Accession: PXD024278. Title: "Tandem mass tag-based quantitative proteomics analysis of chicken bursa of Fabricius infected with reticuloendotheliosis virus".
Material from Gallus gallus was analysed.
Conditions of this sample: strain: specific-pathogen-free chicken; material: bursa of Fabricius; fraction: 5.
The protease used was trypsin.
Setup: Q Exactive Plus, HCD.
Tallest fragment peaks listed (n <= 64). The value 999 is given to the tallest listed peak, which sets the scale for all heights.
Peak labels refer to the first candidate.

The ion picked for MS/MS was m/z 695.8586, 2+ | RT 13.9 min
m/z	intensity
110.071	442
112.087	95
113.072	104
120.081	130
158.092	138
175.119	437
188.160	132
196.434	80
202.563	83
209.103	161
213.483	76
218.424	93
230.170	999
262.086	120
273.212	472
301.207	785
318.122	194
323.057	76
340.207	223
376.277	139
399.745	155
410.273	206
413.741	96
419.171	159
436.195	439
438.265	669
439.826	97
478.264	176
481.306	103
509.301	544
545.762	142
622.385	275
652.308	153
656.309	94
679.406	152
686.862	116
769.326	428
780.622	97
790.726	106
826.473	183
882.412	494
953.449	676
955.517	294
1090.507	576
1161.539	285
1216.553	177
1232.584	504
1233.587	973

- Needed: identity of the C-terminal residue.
  R (arginine).

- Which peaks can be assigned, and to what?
  175.119	y1
436.195	y3
769.326	y6
882.412	y7
953.449	y8
1090.507	y9
545.762	y9++
301.207	b1
438.265	b2
509.301	b3
622.385	b4
679.406	b5
340.207	b5++
826.473	b6
413.741	b6++
955.517	b7
478.264	b7++
158.092	y1-NH3
318.122	y2-NH3
419.171	y3-NH3
273.212	a1
410.273	a2
481.306	a3
209.103	internal HA
262.086	internal TC(cam)
110.071	immonium H
112.087	immonium R-NH3
120.081	immonium F
230.170	whole tag

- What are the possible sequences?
  (tmt)-AHALGFETC(cam)R [0.99]

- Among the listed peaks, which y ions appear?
  y1, y3, y6, y7, y8 and y9.

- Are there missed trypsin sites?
  Missed sites: 0.